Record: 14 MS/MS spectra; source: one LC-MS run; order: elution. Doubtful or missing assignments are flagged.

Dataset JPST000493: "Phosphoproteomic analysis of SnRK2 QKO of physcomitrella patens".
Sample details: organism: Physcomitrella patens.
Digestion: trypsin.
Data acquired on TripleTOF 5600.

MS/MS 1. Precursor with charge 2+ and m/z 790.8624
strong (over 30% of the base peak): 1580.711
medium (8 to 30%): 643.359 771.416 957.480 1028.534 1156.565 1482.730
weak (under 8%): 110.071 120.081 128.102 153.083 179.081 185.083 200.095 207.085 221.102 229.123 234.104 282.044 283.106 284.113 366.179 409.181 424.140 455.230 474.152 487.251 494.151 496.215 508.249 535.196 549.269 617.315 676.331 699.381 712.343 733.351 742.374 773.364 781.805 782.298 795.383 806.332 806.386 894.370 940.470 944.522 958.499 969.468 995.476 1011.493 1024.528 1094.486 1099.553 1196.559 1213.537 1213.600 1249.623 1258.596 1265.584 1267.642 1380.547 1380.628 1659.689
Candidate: TVS[Phospho]GGAAWQRPGVTN (55%) / T[Phospho]VSGGAAWQRPGVTN (45%)
These differ only in where the modification sits.
Fragment assignments, taking the likeliest candidate:
- y2, 234.104
- y5, 487.251
- y6, 643.359
- y7, 771.416
- y8, 957.480
- y9, 1028.534
- y10, 1099.553
- y11, 1156.565
- y12, 1213.600
- y13, 1380.628
- b10, 1094.486
- y8-NH3, 940.470
- y9-NH3, 1011.493
- y12-NH3, 1196.559
- b6-H3PO4, 455.230
- b6-H2O, 535.196
- b8-H3PO4, 712.343
- b13-H3PO4, 1249.623
- parent, 1580.711

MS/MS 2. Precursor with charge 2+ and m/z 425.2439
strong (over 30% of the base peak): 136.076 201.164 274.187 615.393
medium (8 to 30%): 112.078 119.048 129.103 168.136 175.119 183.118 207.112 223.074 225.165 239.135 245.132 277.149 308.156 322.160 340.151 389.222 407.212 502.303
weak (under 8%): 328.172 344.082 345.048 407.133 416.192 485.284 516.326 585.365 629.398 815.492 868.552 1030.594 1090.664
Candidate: AYLIDVR (98%)
Fragment assignments:
- y1, 175.119
- y2, 274.187
- y3, 389.222
- y4, 502.303
- y5, 615.393
- y4-NH3, 485.284
- a2, 207.112
- Imm-Y, 136.076

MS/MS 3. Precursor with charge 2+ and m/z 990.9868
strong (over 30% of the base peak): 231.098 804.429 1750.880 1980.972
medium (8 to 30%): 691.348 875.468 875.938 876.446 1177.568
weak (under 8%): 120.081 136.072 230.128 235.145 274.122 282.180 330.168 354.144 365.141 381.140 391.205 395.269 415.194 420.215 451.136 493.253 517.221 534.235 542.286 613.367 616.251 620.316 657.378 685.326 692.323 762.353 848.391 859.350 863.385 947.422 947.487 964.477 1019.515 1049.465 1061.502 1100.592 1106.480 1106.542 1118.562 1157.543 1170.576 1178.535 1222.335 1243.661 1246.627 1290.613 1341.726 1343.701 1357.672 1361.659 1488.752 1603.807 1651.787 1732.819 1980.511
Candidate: FFDPLALAGSVQGGQYVPD (99%)
Fragment assignments:
- y2, 231.098
- y3, 330.168
- y8, 863.385
- y12, 1177.568
- y13, 1290.613
- y14, 1361.659
- b5, 620.316
- b6, 691.348
- b7, 804.429
- b8, 875.468
- b10, 1019.515
- b12, 1246.627
- b15, 1488.752
- b16, 1651.787
- b17, 1750.880
- b11-H2O, 1100.592
- parent, 1980.972
- internal PLA, 282.180
- Imm-F, 120.081

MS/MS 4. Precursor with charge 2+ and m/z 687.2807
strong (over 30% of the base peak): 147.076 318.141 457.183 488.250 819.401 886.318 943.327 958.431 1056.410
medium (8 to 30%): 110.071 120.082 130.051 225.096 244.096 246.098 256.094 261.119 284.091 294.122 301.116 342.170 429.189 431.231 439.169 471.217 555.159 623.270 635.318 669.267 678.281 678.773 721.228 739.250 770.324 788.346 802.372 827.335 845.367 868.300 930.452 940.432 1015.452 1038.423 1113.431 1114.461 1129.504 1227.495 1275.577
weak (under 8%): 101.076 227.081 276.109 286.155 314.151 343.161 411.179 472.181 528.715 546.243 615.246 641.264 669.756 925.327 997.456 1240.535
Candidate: HSS[Phospho]YPSFGLGNQ (85%) / HS[Phospho]SYPSFGLGNQ (10%)
These differ only in where the modification sits.
Fragment assignments, taking the likeliest candidate:
- y1, 147.076
- y2, 261.119
- y3, 318.141
- y4, 431.231
- y5, 488.250
- y6, 635.318
- y8, 819.401
- b2, 225.096
- b4, 555.159
- b6, 739.250
- b7, 886.318
- b8, 943.327
- b9, 1056.410
- b9++, 528.715
- b10, 1113.431
- b11, 1227.495
- y1-NH3, 130.051
- y2-NH3, 244.096
- y3-NH3, 301.116
- y5-NH3, 471.217
- y8-NH3, 802.372
- b3-H3PO4, 294.122
- b4-H3PO4, 457.183
- b6-H3PO4, 641.264
- b6-H2O, 721.228
- b7-H3PO4, 788.346
- b7-H2O, 868.300
- b8-H3PO4, 845.367
- b8-H2O, 925.327
- b9-H3PO4, 958.431
- b9-H2O, 1038.423
- b10-H3PO4, 1015.452
- b11-H3PO4, 1129.504
- parent-H2O++, 678.281
- parent-NH3++, 678.773
- Imm-H, 110.071
- Imm-F, 120.082

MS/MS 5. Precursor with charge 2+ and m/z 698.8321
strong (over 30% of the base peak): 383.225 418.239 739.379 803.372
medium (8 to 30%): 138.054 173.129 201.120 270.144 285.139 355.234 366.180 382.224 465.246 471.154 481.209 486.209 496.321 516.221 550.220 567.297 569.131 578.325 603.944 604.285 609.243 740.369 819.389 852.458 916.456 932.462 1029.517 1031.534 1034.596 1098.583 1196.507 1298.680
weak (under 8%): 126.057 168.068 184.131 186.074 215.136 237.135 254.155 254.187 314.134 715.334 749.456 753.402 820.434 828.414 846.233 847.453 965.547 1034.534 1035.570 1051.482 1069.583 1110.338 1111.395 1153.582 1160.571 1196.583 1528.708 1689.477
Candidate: TVS[Phospho]LLPRPSEM[Oxidation]A (95%)
Fragment assignments:
- y5, 550.220
- y7, 803.372
- y8, 916.456
- b2, 201.120
- b4, 481.209
- b7, 847.453
- b9, 1031.534
- b10, 1160.571
- y7-CH4SO, 739.379
- y8-CH4SO, 852.458
- y9-CH4SO, 965.547
- b3-H3PO4, 270.144
- b4-H3PO4, 383.225
- b5-H3PO4, 496.321
- b7-H3PO4, 749.456
- a2, 173.129
- internal PSE, 314.134

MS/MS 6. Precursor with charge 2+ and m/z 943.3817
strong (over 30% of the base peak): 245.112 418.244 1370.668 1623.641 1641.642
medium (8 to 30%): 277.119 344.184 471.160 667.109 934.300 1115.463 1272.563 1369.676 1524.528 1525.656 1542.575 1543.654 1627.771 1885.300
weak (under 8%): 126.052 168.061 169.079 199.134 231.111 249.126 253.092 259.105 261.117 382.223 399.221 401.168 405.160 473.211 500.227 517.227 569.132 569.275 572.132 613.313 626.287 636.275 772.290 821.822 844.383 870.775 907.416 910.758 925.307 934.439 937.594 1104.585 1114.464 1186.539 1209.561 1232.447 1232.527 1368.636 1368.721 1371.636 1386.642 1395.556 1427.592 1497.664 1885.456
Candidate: EFVDYS[Phospho]SEHDGPVVPE (25%) / EFVDYSS[Phospho]EHDGPVVPE (10%) / something else (65%)
These differ only in where the modification sits.
Fragment assignments, taking the likeliest candidate:
- y2, 245.112
- y3, 344.184
- y12, 1395.556
- b2, 277.119
- b13, 1542.575
- b14, 1641.642
- b2-H2O, 259.105
- b4-H2O, 473.211
- b5-H2O, 636.275
- b14-H3PO4, 1543.654
- b14-H2O, 1623.641
- a2, 249.126
- internal HD, 253.092

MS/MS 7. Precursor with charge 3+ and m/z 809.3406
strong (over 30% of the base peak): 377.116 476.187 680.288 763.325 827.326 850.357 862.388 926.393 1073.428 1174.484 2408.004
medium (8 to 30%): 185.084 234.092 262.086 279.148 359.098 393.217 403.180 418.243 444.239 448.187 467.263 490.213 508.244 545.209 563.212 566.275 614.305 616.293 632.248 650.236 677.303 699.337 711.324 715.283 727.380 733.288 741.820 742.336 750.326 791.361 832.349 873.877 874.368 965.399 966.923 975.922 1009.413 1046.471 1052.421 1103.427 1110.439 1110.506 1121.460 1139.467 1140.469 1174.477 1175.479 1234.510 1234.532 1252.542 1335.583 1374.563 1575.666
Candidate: C[Carbamidomethyl]TDVSSTVDSSLTM[Oxidation]VMGDDM[Dioxidation]VK (60%) / C[Carbamidomethyl]TDVSSTVDSSLTM[Oxidation]VM[Dioxidation]GDDMVK (25%) / something else (15%)
These differ only in where the modification sits.
Fragment assignments, taking the likeliest candidate:
- y7, 827.326
- y8, 926.393
- y9, 1073.428
- y10, 1174.477
- y18++, 975.922
- b2, 262.086
- b3, 377.116
- b4, 476.187
- b5, 563.212
- b6, 650.236
- b8, 850.357
- b9, 965.399
- b10, 1052.421
- b11, 1139.467
- b12, 1252.542
- y18-H2O++, 966.923
- b3-H2O, 359.098
- b5-H2O, 545.209
- b7-H2O, 733.288
- b8-H2O, 832.349
- b11-H2O, 1121.460
- b12-H2O, 1234.532
- b13-H2O, 1335.583
- a2, 234.092
- a4, 448.187
- internal TDVS, 403.180
- y10 13C, 1175.479

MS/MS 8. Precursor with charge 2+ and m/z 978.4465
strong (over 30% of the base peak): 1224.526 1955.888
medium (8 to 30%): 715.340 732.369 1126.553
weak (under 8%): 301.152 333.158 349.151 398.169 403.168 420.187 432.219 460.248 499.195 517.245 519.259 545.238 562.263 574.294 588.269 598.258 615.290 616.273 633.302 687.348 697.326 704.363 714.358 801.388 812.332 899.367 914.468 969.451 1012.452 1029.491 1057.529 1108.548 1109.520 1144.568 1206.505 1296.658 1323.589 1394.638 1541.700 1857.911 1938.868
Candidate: GGVSNFAVPDLSGT[Phospho]NGQGAK (99%)
Fragment assignments:
- y5, 460.248
- y6, 574.294
- y8, 812.332
- y9, 899.367
- y10, 1012.452
- y12, 1224.526
- y13, 1323.589
- y14, 1394.638
- y15, 1541.700
- b4, 301.152
- b6, 562.263
- b7, 633.302
- b8, 732.369
- b11, 1057.529
- b12, 1144.568
- y9-H3PO4, 801.388
- y10-H3PO4, 914.468
- y11-H3PO4, 1029.491
- y12-H2O, 1206.505
- y14-H3PO4, 1296.658
- b5-NH3, 398.169
- b6-NH3, 545.238
- b7-H2O, 615.290
- b7-NH3, 616.273
- b8-H2O, 714.358
- b8-NH3, 715.340
- b12-H2O, 1126.553
- parent-H2O++, 969.451
- parent, 1955.888
- internal NFA, 333.158
- internal SNF, 349.151
- internal SNFA, 420.187

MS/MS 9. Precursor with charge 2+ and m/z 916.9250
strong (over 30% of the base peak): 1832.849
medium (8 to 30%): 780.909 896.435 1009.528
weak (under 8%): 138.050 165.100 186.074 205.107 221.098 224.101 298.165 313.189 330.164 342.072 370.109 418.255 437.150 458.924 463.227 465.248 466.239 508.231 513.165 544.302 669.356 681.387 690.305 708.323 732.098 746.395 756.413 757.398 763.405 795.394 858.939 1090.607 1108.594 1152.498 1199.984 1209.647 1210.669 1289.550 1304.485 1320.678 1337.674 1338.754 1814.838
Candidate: SSS[Phospho]PGQTVLTNHPSLLD (95%)
Fragment assignments:
- y5, 544.302
- y7, 795.394
- y8, 896.435
- y9, 1009.528
- y10, 1108.594
- y11, 1209.647
- y12++, 669.356
- y14++, 746.395
- b3, 342.072
- b11, 1152.498
- b12, 1289.550
- y10-H2O, 1090.607
- y12-NH3, 1320.678
- y15-H3PO4++, 780.909
- parent, 1832.849
- internal LTNH, 466.239

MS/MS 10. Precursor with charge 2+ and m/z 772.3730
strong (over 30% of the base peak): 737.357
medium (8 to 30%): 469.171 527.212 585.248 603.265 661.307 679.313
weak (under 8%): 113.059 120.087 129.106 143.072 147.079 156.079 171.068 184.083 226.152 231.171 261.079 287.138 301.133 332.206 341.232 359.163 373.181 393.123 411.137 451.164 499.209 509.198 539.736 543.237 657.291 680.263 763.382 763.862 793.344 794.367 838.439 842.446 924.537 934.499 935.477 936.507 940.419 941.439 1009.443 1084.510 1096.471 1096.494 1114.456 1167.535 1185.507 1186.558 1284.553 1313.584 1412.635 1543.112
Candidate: KPS[Phospho]TGELFSSAQVL (55%) / KPST[Phospho]GELFSSAQVL (25%) / something else (20%)
These differ only in where the modification sits.
Fragment assignments, taking the likeliest candidate:
- y2, 231.171
- b2, 226.152
- b6, 680.263
- b7, 793.344
- b8, 940.419
- b11, 1185.507
- b12, 1313.584
- b12++, 657.291
- b13, 1412.635
- b8-H3PO4, 842.446
- b9-H2O, 1009.443
- b10-H2O, 1096.471
- parent-H2O++, 763.382
- parent-NH3++, 763.862

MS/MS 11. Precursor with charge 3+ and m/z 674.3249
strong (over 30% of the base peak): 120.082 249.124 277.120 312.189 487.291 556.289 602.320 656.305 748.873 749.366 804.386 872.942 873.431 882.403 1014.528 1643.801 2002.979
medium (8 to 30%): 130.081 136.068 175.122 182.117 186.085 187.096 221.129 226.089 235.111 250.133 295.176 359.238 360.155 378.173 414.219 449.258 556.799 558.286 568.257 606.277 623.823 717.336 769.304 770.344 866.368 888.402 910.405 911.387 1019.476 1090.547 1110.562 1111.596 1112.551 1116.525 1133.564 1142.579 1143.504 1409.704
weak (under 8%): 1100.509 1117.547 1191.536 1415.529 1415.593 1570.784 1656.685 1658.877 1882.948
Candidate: no peptide assigned

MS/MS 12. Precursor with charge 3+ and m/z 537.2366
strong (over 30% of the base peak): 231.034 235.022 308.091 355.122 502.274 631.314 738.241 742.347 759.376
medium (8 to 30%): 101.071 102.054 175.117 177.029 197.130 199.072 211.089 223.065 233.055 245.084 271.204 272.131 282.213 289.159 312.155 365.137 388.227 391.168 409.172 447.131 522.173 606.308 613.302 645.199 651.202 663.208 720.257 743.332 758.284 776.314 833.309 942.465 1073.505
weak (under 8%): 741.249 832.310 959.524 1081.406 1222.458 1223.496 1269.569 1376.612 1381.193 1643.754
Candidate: C[Glutathione]LESLQENVNR (85%) / something else (15%)
Fragment assignments:
- y1, 175.117
- y2, 289.159
- y3, 388.227
- y4, 502.274
- y5, 631.314
- y6, 759.376
- b2, 522.173
- b3, 651.202
- b4, 738.241
- b8, 1222.458
- y2-NH3, 272.131
- y5-H2O, 613.302
- y6-NH3, 742.347
- y8-NH3, 942.465
- b5-H2O, 833.309
- Imm-Q, 101.071
- Imm-E, 102.054

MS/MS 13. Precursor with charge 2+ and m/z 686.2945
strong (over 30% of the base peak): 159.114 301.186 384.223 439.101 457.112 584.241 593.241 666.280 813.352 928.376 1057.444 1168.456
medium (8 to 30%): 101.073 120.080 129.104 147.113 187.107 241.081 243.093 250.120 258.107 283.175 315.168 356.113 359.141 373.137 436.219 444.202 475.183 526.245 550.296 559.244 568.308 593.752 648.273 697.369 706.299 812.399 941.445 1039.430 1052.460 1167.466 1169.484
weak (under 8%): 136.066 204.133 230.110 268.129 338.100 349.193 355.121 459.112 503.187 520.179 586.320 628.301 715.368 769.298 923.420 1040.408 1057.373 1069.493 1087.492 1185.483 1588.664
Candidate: SVQEDFPST[Phospho]PGK (95%)
Fragment assignments:
- y1, 147.113
- y2, 204.133
- y3, 301.186
- y6, 666.280
- y7, 813.352
- y8, 928.376
- y9, 1057.444
- y10, 1185.483
- y10++, 593.241
- b2, 187.107
- b3, 315.168
- b4, 444.202
- b5, 559.244
- b6, 706.299
- b10, 1168.456
- y3-H2O, 283.175
- y4-H3PO4, 384.223
- y6-H3PO4, 568.308
- y6-H2O, 648.273
- y7-H3PO4, 715.368
- y9-H2O, 1039.430
- y9-NH3, 1040.408
- y10-H3PO4, 1087.492
- y10-H2O, 1167.466
- y10-H2O++, 584.241
- a2, 159.114
- internal QE, 258.107
- internal QED, 373.137
- internal PST[Phospho]PG, 520.179
- Imm-F, 120.080

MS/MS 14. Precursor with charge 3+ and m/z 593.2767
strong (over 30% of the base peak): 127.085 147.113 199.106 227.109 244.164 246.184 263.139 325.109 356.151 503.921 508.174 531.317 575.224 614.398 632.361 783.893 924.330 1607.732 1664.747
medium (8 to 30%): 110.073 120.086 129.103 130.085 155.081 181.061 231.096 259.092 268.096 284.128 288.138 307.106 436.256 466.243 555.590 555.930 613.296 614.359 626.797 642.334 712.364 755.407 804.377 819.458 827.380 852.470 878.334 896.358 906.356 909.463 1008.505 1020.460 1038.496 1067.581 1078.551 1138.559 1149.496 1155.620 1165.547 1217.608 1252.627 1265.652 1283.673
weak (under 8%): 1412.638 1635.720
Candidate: LGPEESSGATHVS[Phospho]TVVK (50%) / LGPEESSGATHVST[Phospho]VVK (35%)
These differ only in where the modification sits.
Fragment assignments, taking the likeliest candidate:
- y1, 147.113
- y2, 246.184
- y5, 613.296
- y6, 712.364
- y12++, 626.797
- y15, 1607.732
- y15++, 804.377
- y16, 1664.747
- y16+++, 555.590
- b12, 1165.547
- y1-H2O, 129.103
- y1-NH3, 130.085
- y6-H3PO4, 614.398
- y11-H3PO4, 1067.581
- y13-H3PO4, 1283.673
- y13-H3PO4++, 642.334
- y16-H3PO4++, 783.893
- Imm-H, 110.073